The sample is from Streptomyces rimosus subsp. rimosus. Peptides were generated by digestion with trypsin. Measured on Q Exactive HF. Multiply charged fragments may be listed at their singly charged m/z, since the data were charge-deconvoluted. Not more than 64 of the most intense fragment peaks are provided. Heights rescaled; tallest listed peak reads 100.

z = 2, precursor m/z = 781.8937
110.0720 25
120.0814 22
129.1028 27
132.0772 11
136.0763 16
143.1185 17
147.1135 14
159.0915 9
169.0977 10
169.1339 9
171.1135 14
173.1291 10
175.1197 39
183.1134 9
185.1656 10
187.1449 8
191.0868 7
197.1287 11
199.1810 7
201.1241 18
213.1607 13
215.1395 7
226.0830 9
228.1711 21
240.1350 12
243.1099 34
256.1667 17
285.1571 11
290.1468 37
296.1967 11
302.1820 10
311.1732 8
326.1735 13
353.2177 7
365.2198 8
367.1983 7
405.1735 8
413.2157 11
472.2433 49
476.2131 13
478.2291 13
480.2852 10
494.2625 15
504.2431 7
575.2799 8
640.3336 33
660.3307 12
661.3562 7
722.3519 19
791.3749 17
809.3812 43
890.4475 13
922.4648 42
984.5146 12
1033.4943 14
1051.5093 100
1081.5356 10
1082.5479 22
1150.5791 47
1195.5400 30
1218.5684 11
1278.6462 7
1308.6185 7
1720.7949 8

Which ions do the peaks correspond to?
y(1) +R = 175.1197; y(2) +D = 290.1468; y(3) +D = 405.1735; y(4) +A = 476.2131; y(5) +V = 575.2799; y(6) +F = 722.3519; y(7) +S = 809.3812; y(8) +L = 922.4648; y(9) +E = 1051.5093; y(10) +V = 1150.5791; y(11) +Q = 1278.6462; b(2) +GL = 171.1135; b(3) +N = 285.1571; b(4) +Q = 413.2157; y(7)-H2O = 791.3749; y(9)-H2O = 1033.4943; a(2) = 143.1185; internal-LS-CO = 173.1291; internal-LS-H2O = 183.1134; internal-LS = 201.1241; internal-NQ = 243.1099; imm F = 120.0814

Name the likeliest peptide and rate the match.
GLNQVELSFVADDR (99%)